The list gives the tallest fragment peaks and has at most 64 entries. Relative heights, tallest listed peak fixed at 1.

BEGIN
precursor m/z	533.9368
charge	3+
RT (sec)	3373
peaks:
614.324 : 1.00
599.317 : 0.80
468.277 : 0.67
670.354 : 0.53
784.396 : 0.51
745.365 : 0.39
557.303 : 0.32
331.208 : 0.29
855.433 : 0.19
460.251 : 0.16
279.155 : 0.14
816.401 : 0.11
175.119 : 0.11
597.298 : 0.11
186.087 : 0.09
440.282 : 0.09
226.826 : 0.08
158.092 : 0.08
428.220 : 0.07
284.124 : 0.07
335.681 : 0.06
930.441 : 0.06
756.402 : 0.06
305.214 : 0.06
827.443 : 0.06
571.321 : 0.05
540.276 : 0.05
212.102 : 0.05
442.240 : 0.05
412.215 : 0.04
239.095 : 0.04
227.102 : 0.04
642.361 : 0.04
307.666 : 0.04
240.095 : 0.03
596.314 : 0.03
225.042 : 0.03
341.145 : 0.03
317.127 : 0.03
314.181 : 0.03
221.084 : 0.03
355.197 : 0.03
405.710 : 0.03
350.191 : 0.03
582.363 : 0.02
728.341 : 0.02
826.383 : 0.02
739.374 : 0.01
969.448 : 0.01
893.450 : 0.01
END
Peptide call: (tmtpro)-YMANAMGPEGVR (99%)
Chemical formula: C62[13C]7H111N17[15N]2O20S2 | Monoisotopic mass: 1598.7870 Da | Matched intensity: 92% | Neutral mass: 1598.789 Da | Residues whose order the peaks leave open: G10-V11
Fragment matches: 614.324: y6 | 599.317: b2 | 468.277: b1 | 670.354: b3 | 784.396: b4 | 745.365: y7 | 557.303: y5 | 331.208: y3 | 855.433: b5 | 460.251: y4 | 279.155: y5++ | 816.401: y8 | 175.119: y1 | 597.298: y6-NH3 | 186.087: int. AN | 440.282: a1 | 158.092: y1-NH3 | 284.124: int. GPE | 930.441: y9 | 756.402: a4 | 305.214: tag ion | 827.443: a5 | 571.321: a2 | 540.276: y5-NH3 | 442.240: y4-H2O | 227.102: int. PE | 642.361: a3 | 307.666: y6++ | 596.314: y6-H2O | 341.145: int. GPEG | 317.127: int. MAN | 314.181: y3-NH3 | 728.341: y7-NH3 | 969.448: b6-NH3

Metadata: The peptides result from digestion with trypsin. The spectra were recorded on Orbitrap Fusion Lumos.